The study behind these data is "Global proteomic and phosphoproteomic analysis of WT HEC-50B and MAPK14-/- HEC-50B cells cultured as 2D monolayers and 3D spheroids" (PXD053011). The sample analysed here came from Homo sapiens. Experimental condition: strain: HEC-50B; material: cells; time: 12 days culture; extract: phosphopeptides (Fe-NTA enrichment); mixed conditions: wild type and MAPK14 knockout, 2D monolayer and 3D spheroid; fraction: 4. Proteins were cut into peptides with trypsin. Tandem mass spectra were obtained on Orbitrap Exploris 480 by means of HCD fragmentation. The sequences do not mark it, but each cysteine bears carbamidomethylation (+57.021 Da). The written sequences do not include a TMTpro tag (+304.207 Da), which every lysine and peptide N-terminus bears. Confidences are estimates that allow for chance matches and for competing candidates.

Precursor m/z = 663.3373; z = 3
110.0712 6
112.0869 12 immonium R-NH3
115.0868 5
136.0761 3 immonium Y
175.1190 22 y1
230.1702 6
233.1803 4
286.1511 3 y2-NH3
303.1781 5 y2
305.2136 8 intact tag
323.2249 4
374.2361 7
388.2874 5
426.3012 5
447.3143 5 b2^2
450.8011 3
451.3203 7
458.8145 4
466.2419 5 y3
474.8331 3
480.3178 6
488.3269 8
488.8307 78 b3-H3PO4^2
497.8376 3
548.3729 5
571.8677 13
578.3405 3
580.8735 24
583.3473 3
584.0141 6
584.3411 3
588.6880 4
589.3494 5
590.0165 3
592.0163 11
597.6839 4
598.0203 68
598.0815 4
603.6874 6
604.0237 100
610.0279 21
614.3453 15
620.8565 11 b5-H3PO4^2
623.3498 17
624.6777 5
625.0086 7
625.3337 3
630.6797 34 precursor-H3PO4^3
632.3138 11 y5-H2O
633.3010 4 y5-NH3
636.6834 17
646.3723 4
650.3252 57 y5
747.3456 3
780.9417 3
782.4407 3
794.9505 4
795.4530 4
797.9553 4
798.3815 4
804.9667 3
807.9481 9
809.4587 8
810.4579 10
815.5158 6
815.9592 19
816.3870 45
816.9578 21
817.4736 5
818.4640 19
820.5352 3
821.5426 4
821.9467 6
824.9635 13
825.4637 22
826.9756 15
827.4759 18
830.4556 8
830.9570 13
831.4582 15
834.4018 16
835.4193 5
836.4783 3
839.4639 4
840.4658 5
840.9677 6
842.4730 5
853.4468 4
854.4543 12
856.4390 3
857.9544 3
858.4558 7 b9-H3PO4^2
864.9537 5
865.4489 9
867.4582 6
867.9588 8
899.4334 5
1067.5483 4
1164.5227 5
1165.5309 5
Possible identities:
1. KRT[+79.9663]PS[+79.9663]PSYQR (prob. 0.99)
Modified residues: phosphorylation on T3 and phosphorylation on S5
Calculated mass: 1986.9939 Da
Error: -1.9 ppm
Protein match: Zinc finger CCCH domain-containing protein 13 (ZC3H13, Q5T200)
Protein positions: 352-361
Neutral mass: 1986.990 Da